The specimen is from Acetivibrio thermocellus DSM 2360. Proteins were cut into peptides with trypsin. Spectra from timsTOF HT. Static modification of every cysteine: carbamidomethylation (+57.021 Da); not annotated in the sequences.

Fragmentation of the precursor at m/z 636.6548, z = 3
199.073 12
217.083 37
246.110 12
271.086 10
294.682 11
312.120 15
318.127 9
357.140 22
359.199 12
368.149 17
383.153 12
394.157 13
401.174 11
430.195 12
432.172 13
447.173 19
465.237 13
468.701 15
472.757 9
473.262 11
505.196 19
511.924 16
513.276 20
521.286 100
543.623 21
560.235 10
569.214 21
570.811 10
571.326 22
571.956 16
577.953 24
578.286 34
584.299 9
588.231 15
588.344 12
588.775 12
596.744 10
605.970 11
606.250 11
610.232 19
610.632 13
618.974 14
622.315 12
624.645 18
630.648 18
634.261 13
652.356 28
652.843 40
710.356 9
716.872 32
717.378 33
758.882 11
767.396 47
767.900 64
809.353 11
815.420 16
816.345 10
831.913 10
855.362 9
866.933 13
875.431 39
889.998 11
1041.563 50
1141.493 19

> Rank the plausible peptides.
GTSETEYVPNLEGKLDR (good, 90%)

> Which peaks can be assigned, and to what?
246.11 [b(3)], 294.68 [y(5)²⁺], 318.13 [internal TSE], 357.14 [b(4)-H2O], 359.20 [y(6)²⁺], 394.16 [internal TEY], 447.17 [internal SETE], 472.76 [y(8)²⁺], 473.26 [y(8)²⁺ M+1], 521.29 [y(9)²⁺], 570.81 [y(10)²⁺], 571.33 [y(5)-NH3], 588.34 [y(5)], 630.65 [p-H2O³⁺], 652.36 [y(11)²⁺], 716.87 [y(12)²⁺], 717.38 [y(6)], 758.88 [y(13)-NH3²⁺], 767.40 [y(13)²⁺], 767.90 [y(13)²⁺ M+1], 831.91 [y(14)²⁺], 866.93 [y(15)-NH3²⁺], 875.43 [y(15)²⁺], 1041.56 [y(9)]

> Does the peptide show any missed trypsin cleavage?
Count: 1. Location: after K14.

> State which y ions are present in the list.
y5, y6, y8, y9, y10, y11, y12, y13, y14 and y15.